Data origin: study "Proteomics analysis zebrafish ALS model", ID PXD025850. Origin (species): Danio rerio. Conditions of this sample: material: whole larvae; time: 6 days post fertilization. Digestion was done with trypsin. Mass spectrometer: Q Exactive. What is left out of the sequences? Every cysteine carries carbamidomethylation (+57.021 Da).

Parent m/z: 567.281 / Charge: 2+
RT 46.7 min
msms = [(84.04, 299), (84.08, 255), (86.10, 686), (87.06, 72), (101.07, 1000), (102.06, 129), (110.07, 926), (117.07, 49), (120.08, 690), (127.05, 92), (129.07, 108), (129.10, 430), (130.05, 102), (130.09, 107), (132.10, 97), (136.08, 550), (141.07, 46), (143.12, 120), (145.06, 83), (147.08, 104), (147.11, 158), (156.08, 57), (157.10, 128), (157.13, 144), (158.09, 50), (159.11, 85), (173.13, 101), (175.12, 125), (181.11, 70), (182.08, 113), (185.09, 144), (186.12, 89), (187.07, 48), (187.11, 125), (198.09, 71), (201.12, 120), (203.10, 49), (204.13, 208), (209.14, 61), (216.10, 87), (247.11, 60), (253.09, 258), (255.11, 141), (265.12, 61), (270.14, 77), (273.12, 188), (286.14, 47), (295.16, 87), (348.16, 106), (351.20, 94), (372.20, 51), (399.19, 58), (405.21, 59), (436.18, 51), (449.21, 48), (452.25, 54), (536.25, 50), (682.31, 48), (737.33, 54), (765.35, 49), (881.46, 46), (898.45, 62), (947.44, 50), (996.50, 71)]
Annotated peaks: y(1) (147.11); y(2) (204.13); y(3) (351.20); y(4) (452.25); y(8) (881.46); y(9) (996.50); b(2) (253.09); b(6) (682.31); y(1)-H2O (129.10); y(1)-NH3 (130.09); y(2)-H2O (186.12); y(2)-NH3 (187.11); b(3)-H2O (348.16); b(7)-H2O (765.35); Q-NH3 immonium (84.04); K-NH3 immonium (84.08); L/I immonium (86.10); Q immonium (101.07); H immonium (110.07); F immonium (120.08)
Candidate peptides:
#1 HDLTSQTFGK	0.99
Chemical formula: C49H76N14O17 | Calculated mass: 1132.5513 Da | Protein: ATPase H+ transporting accessory protein 1a precursor (atp6ap1a, F1R9A7) | Species: Danio rerio | Measured neutral mass: 1132.547 Da